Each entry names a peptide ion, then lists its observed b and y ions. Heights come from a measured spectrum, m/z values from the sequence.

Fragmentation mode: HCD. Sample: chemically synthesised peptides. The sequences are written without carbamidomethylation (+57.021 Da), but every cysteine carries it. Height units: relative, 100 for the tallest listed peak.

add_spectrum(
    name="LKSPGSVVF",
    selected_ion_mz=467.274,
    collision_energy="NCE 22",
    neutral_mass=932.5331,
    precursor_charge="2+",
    masses=[166.086,242.186,265.155,285.666,329.218,335.200,364.223,384.734,426.271,451.255,483.293,508.277,570.325,605.329,669.393,692.361,768.461,820.456],
    heights=[100,19,38,1,7,22,1,41,1,1,1,1,5,8,73,18,57,6],
    ion=["y1","b2","y2","b6(2+)","b3","b7(2+)","y3","b8(2+)","b4","y4","b5","y5","b6","y6","b7","y7","b8","y8"]
)

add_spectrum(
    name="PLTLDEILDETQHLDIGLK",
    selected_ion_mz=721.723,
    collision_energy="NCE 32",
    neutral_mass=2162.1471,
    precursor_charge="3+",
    masses=[147.113,211.144,260.197,312.192,317.218,398.240,425.276,430.302,512.793,540.303,545.329,577.314,634.828,658.413,669.345,691.370,747.912,782.429,795.472,812.433,867.433,869.947,923.531,926.489,977.012,1010.540,1024.579,1033.554,1153.621,1268.648,1381.732,1494.816],
    heights=[31,100,12,53,32,10,6,62,8,18,25,9,12,26,16,24,19,13,39,18,9,36,16,35,54,6,25,18,18,54,50,9],
    ion=["y1","b2","y2","b3","y3","y7(2+)","b4","y4","y9(2+)","b5","y5","y10(2+)","y11(2+)","y6","b6","y12(2+)","y13(2+)","b7","y7","y14(2+)","b15(2+)","y15(2+)","y8","y16(2+)","y17(2+)","b9","y9","y18(2+)","y10","y11","y12","y13"]
)

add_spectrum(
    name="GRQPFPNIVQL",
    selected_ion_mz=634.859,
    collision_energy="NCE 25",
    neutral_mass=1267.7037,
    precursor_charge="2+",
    masses=[132.102,214.130,260.160,342.185,342.188,359.229,399.206,439.241,455.748,472.313,505.283,569.312,586.310,683.409,797.405,910.489,927.530,1009.558,1137.616],
    heights=[2,2,45,8,8,13,7,1,54,1,43,49,29,15,14,53,3,100,4],
    ion=["y1","b2","y2","b6(2+)","b3","y3","b7(2+)","b4","b8(2+)","y4","b9(2+)","b10(2+)","b5","y6","b7","b8","y8","b9","b10"]
)

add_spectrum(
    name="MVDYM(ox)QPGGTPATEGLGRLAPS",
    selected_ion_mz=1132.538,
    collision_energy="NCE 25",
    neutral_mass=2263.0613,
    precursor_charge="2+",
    masses=[203.103,274.140,346.143,509.206,543.325,600.346,656.242,740.891,770.452,784.300,804.921,878.438,881.353,899.495,938.375,939.430,959.970,995.396,995.972,1000.542,1017.483,1031.490,1080.017,1096.444,1168.632,1264.534,1269.680,1326.701,1365.581,1383.723,1480.775,1494.624,1608.834],
    heights=[18,5,4,5,1,11,12,4,11,42,4,6,3,6,4,6,6,3,17,9,11,100,5,20,38,3,3,4,1,4,43,1,5],
    ion=["y2","y3","b3","b4","y5","y6","b5","y16(2+)","y8","b6","y17(2+)","y18(2+)","b7","y9","b8","b18(2+)","y19(2+)","b9","b19(2+)","y10","y20(2+)","b20(2+)","b21(2+)","b10","y12","b12","y13","y14","b13","y15","y16","b14","y17"]
)